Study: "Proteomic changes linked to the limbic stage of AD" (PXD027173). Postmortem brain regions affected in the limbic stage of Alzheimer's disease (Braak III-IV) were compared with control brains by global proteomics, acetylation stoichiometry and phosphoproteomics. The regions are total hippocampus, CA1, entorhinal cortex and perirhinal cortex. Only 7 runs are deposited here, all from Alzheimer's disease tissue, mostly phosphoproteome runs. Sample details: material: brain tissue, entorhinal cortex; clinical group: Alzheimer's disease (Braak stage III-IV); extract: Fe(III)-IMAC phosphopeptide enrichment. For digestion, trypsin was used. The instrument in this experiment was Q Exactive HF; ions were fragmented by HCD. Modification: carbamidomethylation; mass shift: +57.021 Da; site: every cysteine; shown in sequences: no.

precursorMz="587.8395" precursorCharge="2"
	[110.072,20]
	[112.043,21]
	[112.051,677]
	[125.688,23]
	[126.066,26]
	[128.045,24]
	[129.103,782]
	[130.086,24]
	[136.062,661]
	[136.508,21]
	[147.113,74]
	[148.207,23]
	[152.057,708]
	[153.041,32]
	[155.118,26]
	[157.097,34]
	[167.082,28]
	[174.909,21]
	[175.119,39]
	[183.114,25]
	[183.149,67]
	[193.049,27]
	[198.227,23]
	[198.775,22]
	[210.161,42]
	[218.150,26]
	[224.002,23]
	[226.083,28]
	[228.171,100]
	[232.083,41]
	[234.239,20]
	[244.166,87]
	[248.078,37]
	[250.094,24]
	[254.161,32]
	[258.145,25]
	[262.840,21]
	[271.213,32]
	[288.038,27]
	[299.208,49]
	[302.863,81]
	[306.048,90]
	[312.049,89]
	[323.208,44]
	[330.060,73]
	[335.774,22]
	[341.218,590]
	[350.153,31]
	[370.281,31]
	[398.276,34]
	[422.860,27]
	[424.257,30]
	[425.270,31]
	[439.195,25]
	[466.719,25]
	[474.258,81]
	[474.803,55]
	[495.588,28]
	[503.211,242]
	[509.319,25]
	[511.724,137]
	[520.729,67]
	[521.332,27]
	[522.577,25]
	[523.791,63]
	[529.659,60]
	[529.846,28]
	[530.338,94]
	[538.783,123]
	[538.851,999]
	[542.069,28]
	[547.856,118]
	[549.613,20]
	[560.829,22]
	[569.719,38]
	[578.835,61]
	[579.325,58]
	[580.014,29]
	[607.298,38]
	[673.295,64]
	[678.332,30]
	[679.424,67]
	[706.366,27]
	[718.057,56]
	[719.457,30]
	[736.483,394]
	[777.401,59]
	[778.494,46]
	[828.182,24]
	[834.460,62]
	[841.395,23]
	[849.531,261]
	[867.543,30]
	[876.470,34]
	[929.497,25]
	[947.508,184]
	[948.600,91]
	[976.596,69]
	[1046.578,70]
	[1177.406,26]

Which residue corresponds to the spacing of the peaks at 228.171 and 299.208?
A difference of 71.037 is observed; it matches alanine (A), residue mass 71.037.

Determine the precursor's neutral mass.
Evaluating 2 × (m/z − 1.00728) gives 1173.664 Da.

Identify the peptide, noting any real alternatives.
KVAVVRT(ph)PPK
Certainty: 0.99

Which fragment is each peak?
y1 147.113, y2 244.166, y3 341.218, y5 678.332, y6 777.401, y7 876.470, y8 947.508, y8²⁺ 474.258, y9 1046.578, y9²⁺ 523.791, b2 228.171, b3 299.208, b4 398.276, b7 834.460, y1-H2O 129.103, y1-NH3 130.086, y3-H2O 323.208, y4-H3PO4 424.257, y6-H3PO4 679.424, y7-H3PO4 778.494, y8-H3PO4 849.531, y8-H2O 929.497, y8-H3PO4²⁺ 425.270, y9-H3PO4 948.600, y9-H3PO4²⁺ 474.803, b2-H2O 210.161, b7-H3PO4 736.483, a3 271.213, a4 370.281, precursor-H3PO4²⁺ 538.851, precursor-H2O²⁺ 578.835, precursor-NH3²⁺ 579.325